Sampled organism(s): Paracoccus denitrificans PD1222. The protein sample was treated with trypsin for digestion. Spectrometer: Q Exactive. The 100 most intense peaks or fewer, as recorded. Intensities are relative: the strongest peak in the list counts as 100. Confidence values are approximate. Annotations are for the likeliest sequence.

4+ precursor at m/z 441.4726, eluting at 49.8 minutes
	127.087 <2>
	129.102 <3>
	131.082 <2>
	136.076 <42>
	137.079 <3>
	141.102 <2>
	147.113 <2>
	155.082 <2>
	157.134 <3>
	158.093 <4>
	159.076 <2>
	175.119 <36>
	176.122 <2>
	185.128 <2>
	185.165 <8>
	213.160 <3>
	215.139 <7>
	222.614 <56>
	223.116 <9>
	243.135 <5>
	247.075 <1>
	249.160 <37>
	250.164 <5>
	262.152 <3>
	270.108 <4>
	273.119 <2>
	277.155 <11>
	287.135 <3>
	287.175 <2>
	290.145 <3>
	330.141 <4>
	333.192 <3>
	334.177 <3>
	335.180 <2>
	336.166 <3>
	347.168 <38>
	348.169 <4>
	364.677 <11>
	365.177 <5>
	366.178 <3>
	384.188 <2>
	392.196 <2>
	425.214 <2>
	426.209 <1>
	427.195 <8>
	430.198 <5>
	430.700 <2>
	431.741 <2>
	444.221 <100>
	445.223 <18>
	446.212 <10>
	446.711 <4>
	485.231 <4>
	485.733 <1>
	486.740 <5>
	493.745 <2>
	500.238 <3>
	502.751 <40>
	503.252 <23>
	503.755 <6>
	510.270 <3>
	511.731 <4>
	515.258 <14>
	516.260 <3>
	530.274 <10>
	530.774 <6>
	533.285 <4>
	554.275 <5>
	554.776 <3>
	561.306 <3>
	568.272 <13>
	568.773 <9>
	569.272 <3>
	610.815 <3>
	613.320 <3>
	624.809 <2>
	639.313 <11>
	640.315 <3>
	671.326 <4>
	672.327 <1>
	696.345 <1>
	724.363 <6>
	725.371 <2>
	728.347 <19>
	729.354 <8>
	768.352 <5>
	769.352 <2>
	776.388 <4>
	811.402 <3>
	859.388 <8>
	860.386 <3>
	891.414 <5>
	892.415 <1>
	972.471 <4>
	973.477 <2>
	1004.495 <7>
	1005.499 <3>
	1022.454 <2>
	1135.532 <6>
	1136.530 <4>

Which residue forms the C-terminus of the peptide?
The residue is arginine (R).

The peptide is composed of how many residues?
Peptide length = 16 residues.

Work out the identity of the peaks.
444.221,y4
222.614,y4++
136.076,imm. Y
502.751,b9++
347.168,y3
249.160,a2
175.119,y1
503.252,b9++ iso1
445.223,y4 iso1
515.258,y5
568.272,b10++
277.155,b2
223.116,y4++ iso1
568.773,b10++ iso1
427.195,y4-NH3
1004.495,b9
503.755,b9++ iso2
1135.532,b10
250.164,a2 iso1
158.093,y1-NH3
270.108,internal PGD
671.326,internal PAHHLD
1136.530,b10 iso1
348.169,y3 iso1
330.141,y3-NH3
776.388,b7
569.272,b10++ iso2
157.134,internal LA-CO
334.177,b3
366.178,internal HLD
516.260,y5 iso1
1005.499,b9 iso1
290.145,y2
137.079,imm. Y iso1
155.082,internal GP
624.809,b11++
176.122,y1 iso1
273.119,y2-NH3
185.128,internal LA
493.745,b9-H2O++
127.087,internal GP-CO
672.327,internal PAHHLD iso1
247.075,internal DM
426.209,y4-H2O

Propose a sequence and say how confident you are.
{"LYGPAHHLDMLAPGDR": 0.99}

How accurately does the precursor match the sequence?
The calculated m/z is 441.4728, so the error is -0.4 ppm.